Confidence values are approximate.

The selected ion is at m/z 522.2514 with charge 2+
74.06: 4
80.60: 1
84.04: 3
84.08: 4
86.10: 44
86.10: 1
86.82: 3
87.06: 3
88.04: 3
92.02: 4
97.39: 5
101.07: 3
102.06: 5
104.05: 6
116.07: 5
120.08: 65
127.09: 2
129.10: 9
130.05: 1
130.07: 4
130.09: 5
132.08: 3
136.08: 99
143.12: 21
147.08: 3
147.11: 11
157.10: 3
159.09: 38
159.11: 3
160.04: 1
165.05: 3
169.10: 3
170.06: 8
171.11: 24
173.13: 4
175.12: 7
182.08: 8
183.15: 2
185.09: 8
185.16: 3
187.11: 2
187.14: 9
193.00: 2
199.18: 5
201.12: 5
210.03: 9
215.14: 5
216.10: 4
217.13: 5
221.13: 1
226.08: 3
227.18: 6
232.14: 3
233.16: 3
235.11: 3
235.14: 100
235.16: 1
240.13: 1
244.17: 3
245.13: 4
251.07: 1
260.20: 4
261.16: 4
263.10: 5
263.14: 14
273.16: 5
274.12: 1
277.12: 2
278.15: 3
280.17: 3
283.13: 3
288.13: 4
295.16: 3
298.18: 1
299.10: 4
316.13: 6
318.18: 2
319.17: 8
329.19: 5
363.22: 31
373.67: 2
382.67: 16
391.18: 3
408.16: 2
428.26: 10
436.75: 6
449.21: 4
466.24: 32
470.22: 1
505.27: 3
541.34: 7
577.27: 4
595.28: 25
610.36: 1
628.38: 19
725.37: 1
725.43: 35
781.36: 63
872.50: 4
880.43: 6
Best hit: YVWEFSGR, probability 99%
Modifications: none | Calculated monoisotopic mass: 1042.4872 Da | Precursor error: +1.0 ppm | Matched intensity: 54% | Bonds covered: 7 of 7 | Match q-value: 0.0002 | Source protein: ADP-ribosylglycohydrolase (PLOB_00006860, A0ABN8QIR1) | Protein positions: 285-292 | Species: Porites lobata | Measured neutral mass: 1042.488 Da | Order taken from the database: none
Fragment ions: 235.14 (a(2)); 136.08 (immonium Y); 120.08 (immonium F); 781.36 (y(6)); 159.09 (immonium W); 466.24 (y(4)); 595.28 (y(5)); 382.67 (y(6)-NH3²⁺); 263.14 (b(2)); 319.17 (y(3)); 175.12 (y(1)); 880.43 (y(7)); 316.13 (internal WE); 102.06 (immonium E); 288.13 (internal WE-CO); 577.27 (y(5)-H2O); 245.13 (b(2)-H2O); 449.21 (b(3)); 391.18 (y(6)²⁺); 235.11 (internal FS); 84.04 (immonium E-H2O); 232.14 (y(2)); 277.12 (internal EF)

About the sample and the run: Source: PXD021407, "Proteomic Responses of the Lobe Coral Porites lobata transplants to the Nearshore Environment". Sample species: Porites lobata. The sample: material: coral fragment; extract: host S9 post-mitochondrial protein fraction, tryptic digest. Proteolytic enzyme: trypsin. Instrument and fragmentation method: Q Exactive, HCD.